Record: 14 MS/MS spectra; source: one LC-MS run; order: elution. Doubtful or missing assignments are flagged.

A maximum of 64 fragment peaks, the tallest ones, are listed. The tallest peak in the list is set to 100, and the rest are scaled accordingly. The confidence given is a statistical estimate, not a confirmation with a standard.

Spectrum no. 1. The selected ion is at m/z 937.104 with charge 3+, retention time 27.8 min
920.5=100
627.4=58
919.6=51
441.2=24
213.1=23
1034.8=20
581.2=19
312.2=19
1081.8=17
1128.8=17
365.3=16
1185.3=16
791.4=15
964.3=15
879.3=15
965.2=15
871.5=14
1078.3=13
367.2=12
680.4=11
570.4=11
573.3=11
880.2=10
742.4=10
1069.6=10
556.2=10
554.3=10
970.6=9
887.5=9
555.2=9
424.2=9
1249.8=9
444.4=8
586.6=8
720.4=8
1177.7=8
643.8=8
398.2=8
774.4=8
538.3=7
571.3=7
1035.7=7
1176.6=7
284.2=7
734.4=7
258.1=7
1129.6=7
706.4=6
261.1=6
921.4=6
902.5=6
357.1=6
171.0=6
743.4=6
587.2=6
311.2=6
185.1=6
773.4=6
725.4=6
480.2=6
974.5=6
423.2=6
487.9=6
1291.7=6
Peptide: PDVELTSPVSSHAEYQVVEGDGDGGHK (confidence 0.98)
Fragment annotation:
398.2,y4
570.4,y6
871.5,y9
1069.6,y11
1078.3,y21^2+
1128.8,y22^2+
1185.3,y23^2+
213.1,b2
312.2,b3
441.2,b4
554.3,b5
423.2,b4-18
185.1,a2
627.4,a6
742.4,y8 or b7
920.5,b17^2+ or b9-18
1034.8,y20^2+ or b19^2+
1249.8,y24^2+ or b12

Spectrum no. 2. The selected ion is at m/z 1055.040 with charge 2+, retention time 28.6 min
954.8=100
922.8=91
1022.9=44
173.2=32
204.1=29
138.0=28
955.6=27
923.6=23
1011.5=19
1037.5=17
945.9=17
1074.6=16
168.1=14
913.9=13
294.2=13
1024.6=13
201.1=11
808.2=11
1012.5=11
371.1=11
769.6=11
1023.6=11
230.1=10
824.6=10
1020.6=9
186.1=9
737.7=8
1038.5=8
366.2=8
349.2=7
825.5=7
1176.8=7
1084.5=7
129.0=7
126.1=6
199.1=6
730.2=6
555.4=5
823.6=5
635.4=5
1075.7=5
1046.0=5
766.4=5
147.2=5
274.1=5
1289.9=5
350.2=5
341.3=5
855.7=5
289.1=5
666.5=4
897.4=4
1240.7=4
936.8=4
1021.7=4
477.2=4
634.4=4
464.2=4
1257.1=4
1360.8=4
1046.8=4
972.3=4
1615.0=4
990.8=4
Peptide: TVPTGDLALRPGTVSGYEM[Oxidation]K via the M+1 peak (confidence 0.85); something else (confidence 0.15)
Fragment annotation:
147.2,y1
294.2,y2
730.2,y6
1084.5,y10
1240.7,y11
769.6,y14^2+
855.7,y16^2+
954.8,y18^2+
201.1,b2
1024.6,b10
129.0,y1-18
666.5,b7-18
1360.8,b14-18
173.2,a2
371.1,a4

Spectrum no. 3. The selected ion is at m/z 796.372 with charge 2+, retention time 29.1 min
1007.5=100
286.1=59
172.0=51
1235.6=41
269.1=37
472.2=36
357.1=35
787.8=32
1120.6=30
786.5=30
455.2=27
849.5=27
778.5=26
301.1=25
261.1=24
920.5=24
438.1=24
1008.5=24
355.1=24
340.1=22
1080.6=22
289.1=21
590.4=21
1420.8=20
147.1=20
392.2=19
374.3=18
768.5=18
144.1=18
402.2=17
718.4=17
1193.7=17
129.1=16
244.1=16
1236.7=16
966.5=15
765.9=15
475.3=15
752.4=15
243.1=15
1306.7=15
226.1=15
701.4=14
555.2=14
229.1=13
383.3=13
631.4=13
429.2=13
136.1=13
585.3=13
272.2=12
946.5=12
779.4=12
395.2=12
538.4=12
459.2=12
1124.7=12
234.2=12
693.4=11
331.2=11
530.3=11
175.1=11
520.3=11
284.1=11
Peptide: [Carbamyl]-QNADISAMQDTINK (confidence 0.90)
Fragment annotation:
147.1,y1
261.1,y2
374.3,y3
475.3,y4
590.4,y5
718.4,y6
849.5,y7
920.5,y8
1007.5,y9
1120.6,y10
1235.6,y11
1306.7,y12
1420.8,y13
172.0,b1
286.1,b2
357.1,b3
472.2,b4
585.3,b5
129.1,y1-18
243.1,y2-18
701.4,y6-17
269.1,b2-17
340.1,b3-17
455.2,b4-17
144.1,a1
787.8,prec-18^2+
1008.5,y9 M+1
1236.7,y11 M+1

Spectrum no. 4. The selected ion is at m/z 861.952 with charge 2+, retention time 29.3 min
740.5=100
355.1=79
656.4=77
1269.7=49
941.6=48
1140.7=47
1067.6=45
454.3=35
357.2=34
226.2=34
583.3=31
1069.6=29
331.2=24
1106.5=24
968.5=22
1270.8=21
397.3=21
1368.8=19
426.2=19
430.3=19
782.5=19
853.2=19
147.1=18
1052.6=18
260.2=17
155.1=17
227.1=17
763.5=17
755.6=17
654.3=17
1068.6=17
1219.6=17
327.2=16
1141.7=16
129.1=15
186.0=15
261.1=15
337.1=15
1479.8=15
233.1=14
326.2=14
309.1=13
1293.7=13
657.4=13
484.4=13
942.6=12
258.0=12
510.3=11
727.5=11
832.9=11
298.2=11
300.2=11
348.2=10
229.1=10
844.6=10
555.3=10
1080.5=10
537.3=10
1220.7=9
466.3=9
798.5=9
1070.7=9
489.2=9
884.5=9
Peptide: PGAEVEAQGEVPEVALK (confidence 0.99)
Fragment annotation:
147.1,y1
260.2,y2
331.2,y3
430.3,y4
656.4,y6
755.6,y7
884.5,y8
941.6,y9
1069.6,y10
1140.7,y11
1269.7,y12
1368.8,y13
155.1,b2
226.2,b3
355.1,b4
454.3,b5
583.3,b6
654.3,b7
782.5,b8
968.5,b10
1067.6,b11
1293.7,b13
129.1,y1-18
1052.6,y10-17
1479.8,y14-18
740.5,y14-18^2+
337.1,b4-18
327.2,a4
426.2,a5
555.3,a6
853.2,prec-18^2+
657.4,y6 M+1
942.6,y9 M+1
1068.6,b11 M+1
1070.7,y10 M+1
1141.7,y11 M+1
1270.8,y12 M+1

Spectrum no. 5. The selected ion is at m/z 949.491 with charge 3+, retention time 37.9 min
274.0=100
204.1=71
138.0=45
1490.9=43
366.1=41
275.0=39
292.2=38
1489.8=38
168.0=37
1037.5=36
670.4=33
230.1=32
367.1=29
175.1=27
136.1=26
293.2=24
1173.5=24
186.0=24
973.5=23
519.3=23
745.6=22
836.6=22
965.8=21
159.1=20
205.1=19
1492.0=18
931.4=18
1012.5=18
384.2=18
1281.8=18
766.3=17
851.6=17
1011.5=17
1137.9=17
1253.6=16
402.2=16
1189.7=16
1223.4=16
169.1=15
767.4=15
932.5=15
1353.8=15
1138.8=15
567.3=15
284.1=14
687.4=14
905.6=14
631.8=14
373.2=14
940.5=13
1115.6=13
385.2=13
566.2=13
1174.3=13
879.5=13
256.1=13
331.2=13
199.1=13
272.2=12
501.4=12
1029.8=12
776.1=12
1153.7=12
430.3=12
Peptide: TQTAVASEEGPATLPEAEALLAQ[Deamidated]HAALR (confidence 0.45); something else (confidence 0.55)
Fragment annotation:
175.1,y1
430.3,y4
567.3,y5
284.1,y5^2+
1490.9,y14
965.8,y19^2+
687.4,y20^3+
1137.9,y22^2+
1173.5,y23^2+
1223.4,y24^2+
230.1,b2
331.2,b3
402.2,b4
501.4,b5
879.5,y17-18^2+
384.2,b4-18 or y7^2+
1492.0,y14 M+1

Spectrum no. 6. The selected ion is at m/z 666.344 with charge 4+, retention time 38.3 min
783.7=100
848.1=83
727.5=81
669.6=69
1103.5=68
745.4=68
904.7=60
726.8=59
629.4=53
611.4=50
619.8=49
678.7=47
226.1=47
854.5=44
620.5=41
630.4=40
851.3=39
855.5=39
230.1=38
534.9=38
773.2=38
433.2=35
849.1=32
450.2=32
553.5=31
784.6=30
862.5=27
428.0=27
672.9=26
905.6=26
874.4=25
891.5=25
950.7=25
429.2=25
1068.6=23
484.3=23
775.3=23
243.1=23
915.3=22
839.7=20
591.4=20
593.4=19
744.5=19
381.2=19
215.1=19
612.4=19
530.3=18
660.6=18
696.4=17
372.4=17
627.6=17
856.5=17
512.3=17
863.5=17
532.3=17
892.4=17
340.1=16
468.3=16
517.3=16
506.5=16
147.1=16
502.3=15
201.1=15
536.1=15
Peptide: MPTVTVPQLELDVGLGHEAQAGEAAK via the M+1 peak (confidence 0.98)
Fragment annotation:
147.1,y1
745.4,y8
874.4,y9
506.5,y10^2+
1068.6,y11
534.9,y11^2+
591.4,y12^2+
619.8,y13^2+
669.6,y14^2+
726.8,y15^2+
783.7,y16^2+
848.1,y17^2+
904.7,y18^2+
678.7,y20^3+
530.3,b5
629.4,b6
854.5,b8
660.6,y14-18^2+
512.3,b5-18
502.3,a5
201.1,a2 or y2-17

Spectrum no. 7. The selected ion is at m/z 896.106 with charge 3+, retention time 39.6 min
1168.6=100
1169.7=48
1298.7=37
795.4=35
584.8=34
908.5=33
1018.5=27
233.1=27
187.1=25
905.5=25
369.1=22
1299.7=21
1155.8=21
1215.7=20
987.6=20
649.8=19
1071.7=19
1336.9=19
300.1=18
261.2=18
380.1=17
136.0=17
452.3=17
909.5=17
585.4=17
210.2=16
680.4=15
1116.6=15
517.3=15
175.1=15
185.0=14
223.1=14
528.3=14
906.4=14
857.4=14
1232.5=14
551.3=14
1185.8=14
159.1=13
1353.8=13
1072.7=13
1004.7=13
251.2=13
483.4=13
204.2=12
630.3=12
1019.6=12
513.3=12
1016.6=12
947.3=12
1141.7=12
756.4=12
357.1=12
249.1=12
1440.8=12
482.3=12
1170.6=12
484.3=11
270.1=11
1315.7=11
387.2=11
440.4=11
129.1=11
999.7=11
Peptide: no confident match

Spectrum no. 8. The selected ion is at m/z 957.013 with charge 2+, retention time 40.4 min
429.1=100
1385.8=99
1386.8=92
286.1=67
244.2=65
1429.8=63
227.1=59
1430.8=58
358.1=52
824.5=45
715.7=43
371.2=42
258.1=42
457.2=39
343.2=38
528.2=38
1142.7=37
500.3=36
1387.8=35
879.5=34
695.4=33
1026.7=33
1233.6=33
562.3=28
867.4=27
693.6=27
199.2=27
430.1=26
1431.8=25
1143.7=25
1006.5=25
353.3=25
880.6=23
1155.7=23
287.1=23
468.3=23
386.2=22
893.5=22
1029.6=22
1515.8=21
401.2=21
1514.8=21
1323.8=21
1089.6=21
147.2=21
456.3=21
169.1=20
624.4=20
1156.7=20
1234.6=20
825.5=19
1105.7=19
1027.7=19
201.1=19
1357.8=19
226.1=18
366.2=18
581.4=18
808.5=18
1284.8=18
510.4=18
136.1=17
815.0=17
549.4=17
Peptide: PEMAVPDVHLPELQLPK (confidence 0.90)
Fragment annotation:
147.2,y1
244.2,y2
824.5,y7
1385.8,y12
693.6,y12^2+
227.1,b2
358.1,b3
429.1,b4
528.2,b5
1089.6,b10
226.1,y2-18
468.3,y4-17
581.4,y5-17
1155.7,y10-18
199.2,a2
401.2,a4
500.3,a5
430.1,b4 M+1
825.5,y7 M+1
1386.8,y12 M+1

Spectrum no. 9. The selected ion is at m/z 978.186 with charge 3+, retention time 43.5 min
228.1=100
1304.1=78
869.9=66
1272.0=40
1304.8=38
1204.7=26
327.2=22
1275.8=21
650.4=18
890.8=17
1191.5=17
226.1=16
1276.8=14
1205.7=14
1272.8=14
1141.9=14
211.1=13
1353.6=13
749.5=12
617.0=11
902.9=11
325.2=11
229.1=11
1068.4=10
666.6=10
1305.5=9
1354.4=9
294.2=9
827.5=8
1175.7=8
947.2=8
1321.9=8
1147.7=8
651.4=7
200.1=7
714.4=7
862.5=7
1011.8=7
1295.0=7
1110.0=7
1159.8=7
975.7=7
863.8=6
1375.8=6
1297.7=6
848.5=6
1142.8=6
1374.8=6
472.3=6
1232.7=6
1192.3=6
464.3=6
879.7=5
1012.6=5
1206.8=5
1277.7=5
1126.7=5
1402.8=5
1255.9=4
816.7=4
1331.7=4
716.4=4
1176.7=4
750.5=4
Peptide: VQVPQVM[Oxidation]LELPGTQVAGGDLLVGEGIFK + a sodium ion in place of a proton (+21.982 Da) (site open) (confidence 0.55); VQVPQVMLELP[Oxidation]GTQVAGGDLLVGEGIFK with a sodium ion in place of a proton (+21.982 Da) (unlocalised) (confidence 0.30)
Fragment annotation for the first candidate:
294.2,y2
464.3,y4
650.4,y6
749.5,y7
862.5,y8
975.7,y9
1147.7,y11
1204.7,y12
1275.8,y13
1374.8,y14
879.7,y18^2+
1011.8,y20^2+
1068.4,y21^2+
1141.9,y22^2+
1191.5,y23^2+
1304.1,y25^2+
1353.6,y26^2+
228.1,b2
327.2,b3
1175.7,b10
211.1,b2-17
200.1,a2
1402.8,a13
750.5,y7 M+1
1176.7,b10 M+1
1205.7,y12 M+1
1276.8,y13 M+1
1375.8,y14 M+1

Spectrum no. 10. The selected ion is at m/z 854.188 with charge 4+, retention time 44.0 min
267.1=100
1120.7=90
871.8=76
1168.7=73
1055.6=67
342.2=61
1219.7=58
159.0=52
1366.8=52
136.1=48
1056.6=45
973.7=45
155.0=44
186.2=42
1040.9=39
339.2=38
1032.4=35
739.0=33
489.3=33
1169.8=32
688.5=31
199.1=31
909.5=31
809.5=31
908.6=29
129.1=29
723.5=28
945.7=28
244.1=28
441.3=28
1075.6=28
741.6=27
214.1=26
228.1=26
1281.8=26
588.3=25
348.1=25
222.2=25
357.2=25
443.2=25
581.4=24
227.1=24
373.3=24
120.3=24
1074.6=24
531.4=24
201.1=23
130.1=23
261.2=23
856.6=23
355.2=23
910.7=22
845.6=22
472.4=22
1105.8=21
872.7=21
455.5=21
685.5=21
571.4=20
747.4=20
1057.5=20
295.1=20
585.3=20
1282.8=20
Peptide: MYPLKPTWWFCAFPYSLLIFVYDEVRK via the M+1 peak (confidence 0.90)
Fragment annotation:
531.4,y4
809.5,y6
908.6,y7
1055.6,y8
1168.7,y9
1281.8,y10
741.6,y12^2+
871.8,y14^2+
581.4,y14^3+
1032.4,y17^2+
688.5,y17^3+
1105.8,y18^2+
295.1,b2
129.1,y1-18
267.1,a2
120.3,Imm-F
136.1,Imm-Y
159.0,Imm-W
1056.6,y8 M+1
1169.8,y9 M+1
1282.8,y10 M+1

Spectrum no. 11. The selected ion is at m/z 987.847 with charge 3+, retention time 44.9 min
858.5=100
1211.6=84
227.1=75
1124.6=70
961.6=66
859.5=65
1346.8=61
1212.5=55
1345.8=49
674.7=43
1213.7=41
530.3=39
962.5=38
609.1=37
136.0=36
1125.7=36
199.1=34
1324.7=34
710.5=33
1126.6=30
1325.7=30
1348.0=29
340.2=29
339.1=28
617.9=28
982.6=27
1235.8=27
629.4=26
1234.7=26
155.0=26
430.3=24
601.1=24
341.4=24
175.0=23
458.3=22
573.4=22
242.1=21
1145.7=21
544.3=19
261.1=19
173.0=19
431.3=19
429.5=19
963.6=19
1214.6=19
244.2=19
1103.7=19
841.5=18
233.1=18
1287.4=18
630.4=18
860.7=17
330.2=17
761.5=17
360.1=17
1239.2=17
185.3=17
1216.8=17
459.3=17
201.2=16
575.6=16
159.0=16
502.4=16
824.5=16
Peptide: ILIFGLFEETALAAFLSYCPGMDVALR via the M+1 peak (confidence 0.99)
Fragment annotation:
175.0,y1
458.3,y4
573.4,y5
761.5,y7
858.5,y8
961.6,y9
1124.6,y10
1211.6,y11
1324.7,y12
227.1,b2
244.2,b4^2+
544.3,b5
1234.7,b11
617.9,b11^2+
841.5,y8-17
1145.7,b10-18
1216.8,b11-18
199.1,a2
629.4,a6
136.0,Imm-Y
859.5,y8 M+1
962.5,y9 M+1
1125.7,y10 M+1
1212.5,y11 M+1
1325.7,y12 M+1

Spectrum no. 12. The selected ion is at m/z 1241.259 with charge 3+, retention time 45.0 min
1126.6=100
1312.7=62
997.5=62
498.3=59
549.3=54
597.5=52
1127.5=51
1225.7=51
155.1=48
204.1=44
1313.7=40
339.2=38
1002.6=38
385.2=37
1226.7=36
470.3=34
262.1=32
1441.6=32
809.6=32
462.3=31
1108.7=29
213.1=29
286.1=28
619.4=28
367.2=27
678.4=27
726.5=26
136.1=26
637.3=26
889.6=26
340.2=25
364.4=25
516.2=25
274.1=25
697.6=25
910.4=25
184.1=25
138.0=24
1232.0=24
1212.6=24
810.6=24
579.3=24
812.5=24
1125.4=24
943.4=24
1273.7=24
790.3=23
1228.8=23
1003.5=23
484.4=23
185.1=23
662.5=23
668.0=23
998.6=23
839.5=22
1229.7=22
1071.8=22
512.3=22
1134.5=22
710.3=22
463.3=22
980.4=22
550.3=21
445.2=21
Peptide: GLDVLVEYLSFAQYAVTFDFESVESTMESTVDK via the M+2 peak (confidence 0.99)
Fragment annotation:
262.1,y2
462.3,y4
549.3,y5
678.4,y6
809.6,y7
910.4,y8
997.5,y9
1126.6,y10
1225.7,y11
1312.7,y12
1441.6,y13
286.1,b3
385.2,b4
498.3,b5
597.5,b6
726.5,b7
889.6,b8
1002.6,b9
980.4,y9-17
367.2,b4-18
579.3,b6-18
470.3,a5
445.2,y4-17 or b8^2+
136.1,Imm-Y
550.3,y5 M+1
998.6,y9 M+1
1003.5,b9 M+1
1127.5,y10 M+1
1226.7,y11 M+1
1313.7,y12 M+1

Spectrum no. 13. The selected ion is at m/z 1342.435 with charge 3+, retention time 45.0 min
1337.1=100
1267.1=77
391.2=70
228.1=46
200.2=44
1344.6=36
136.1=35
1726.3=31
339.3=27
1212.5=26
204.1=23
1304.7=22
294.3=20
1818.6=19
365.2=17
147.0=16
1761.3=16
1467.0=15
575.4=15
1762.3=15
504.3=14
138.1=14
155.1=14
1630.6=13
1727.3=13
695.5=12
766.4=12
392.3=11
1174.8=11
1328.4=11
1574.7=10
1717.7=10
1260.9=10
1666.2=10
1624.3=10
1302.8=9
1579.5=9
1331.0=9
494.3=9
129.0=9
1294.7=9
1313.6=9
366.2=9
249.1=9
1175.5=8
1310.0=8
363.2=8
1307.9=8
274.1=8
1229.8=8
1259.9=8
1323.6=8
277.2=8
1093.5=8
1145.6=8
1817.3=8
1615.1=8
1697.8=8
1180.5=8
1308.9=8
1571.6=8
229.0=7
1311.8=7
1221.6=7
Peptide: NLYIAGFSLLLSFLLRRLVTLISQ[Deamidated]QATLLASNEAFK (confidence 0.15); NLYIAGFSLLLSFLLRRLVTLISQQ[Deamidated]ATLLASNEAFK (confidence 0.15); something else (confidence 0.70)
Fragment annotation for the first candidate:
147.0,y1
294.3,y2
365.2,y3
494.3,y4
695.5,y6
766.4,y7
1093.5,y10
1180.5,y21^2+
1624.3,y29^2+
1697.8,y30^2+
1726.3,y31^2+
1761.3,y32^2+
1174.8,y32^3+
1212.5,y33^3+
1267.1,y34^3+
1304.7,y35^3+
228.1,b2
391.2,b3
504.3,b4
575.4,b5
1302.8,b23^2+
1467.0,b26^2+
1630.6,b29^2+
1666.2,b30^2+
129.0,y1-18
277.2,y2-17
1571.6,y28-18^2+
1615.1,y29-18^2+
200.2,a2
363.2,a3
136.1,Imm-Y
392.3,b3 M+1

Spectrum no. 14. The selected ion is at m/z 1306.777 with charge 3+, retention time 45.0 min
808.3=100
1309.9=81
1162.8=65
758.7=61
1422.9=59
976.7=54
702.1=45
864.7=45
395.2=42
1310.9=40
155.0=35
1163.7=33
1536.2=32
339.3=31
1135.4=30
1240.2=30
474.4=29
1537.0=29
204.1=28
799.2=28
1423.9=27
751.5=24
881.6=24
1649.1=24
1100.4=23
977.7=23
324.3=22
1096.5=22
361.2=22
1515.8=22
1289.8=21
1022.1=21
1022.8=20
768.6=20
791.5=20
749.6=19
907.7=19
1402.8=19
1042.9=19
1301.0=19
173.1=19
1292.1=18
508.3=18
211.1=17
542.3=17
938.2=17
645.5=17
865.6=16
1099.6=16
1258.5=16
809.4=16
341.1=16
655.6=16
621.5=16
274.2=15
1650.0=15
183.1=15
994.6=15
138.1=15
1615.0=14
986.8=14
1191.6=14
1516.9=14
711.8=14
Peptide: TVSWFSPNEKILIVIFPILAILLFWGKFGILTLK via the M+1 peak (confidence 0.99)
Fragment annotation:
361.2,y3
791.5,y7
976.7,y9
1162.8,y10
1309.9,y11
655.6,y11^2+
1422.9,y12
1536.2,y13
1649.1,y14
1022.1,y18^2+
1258.5,y22^2+
621.5,b5
1289.8,b11
645.5,b11^2+
1402.8,b12
702.1,b12^2+
1515.8,b13
758.7,b13^2+
1615.0,b14
808.3,b14^2+
864.7,b15^2+
938.2,b16^2+
986.8,b17^2+
1099.6,b19^2+
1135.4,b20^2+
1191.6,b21^2+
183.1,b2-18
474.4,b4 or y4
768.6,y13^2+ or y20^3+
977.7,y9 M+1
1163.7,y10 M+1
1310.9,y11 M+1
1423.9,y12 M+1
1516.9,b13 M+1
1537.0,y13 M+1
1650.0,y14 M+1

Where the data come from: The sample derives from Mus musculus. Sample conditions: strain: C57BL/6J; material: sciatic nerve myelin fraction (pooled nerves); extract: myelin isolated by sucrose gradient ultracentrifugation. Protease: trypsin. The instrument in this experiment was Orbitrap Fusion Lumos; ions were fragmented by HCD. Low-resolution MS/MS; allow 0.5 m/z on fragment masses.